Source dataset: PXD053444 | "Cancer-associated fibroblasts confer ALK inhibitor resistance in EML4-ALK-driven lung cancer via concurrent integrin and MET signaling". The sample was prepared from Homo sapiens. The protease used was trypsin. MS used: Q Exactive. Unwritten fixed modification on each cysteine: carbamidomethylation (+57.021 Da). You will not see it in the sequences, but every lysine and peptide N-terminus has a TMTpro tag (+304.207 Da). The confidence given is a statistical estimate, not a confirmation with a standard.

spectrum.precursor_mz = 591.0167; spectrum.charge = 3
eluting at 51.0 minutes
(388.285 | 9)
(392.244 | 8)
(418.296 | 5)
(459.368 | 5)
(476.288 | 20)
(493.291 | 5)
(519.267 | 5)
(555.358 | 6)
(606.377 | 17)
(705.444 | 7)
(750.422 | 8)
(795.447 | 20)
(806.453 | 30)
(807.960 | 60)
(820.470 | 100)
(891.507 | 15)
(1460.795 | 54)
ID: STLVDALCRK (confidence 0.99)
Mods: only the fixed ones; Calculated monoisotopic mass: 1770.0319 Da; Error: -2.0 ppm; Intensity explained: 48%; Backbone bonds with an ion: 6 of 9; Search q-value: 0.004; Protein match: Tripeptidyl-peptidase 2 (TPP2, P29144); Position in protein: 1118-1127
Fragment annotation:
m/z 820.470: b5
m/z 476.288: y5^2
m/z 606.377: b3
m/z 891.507: b6
m/z 750.422: y3-NH3
m/z 392.244: b1
m/z 705.444: b4
m/z 493.291: b2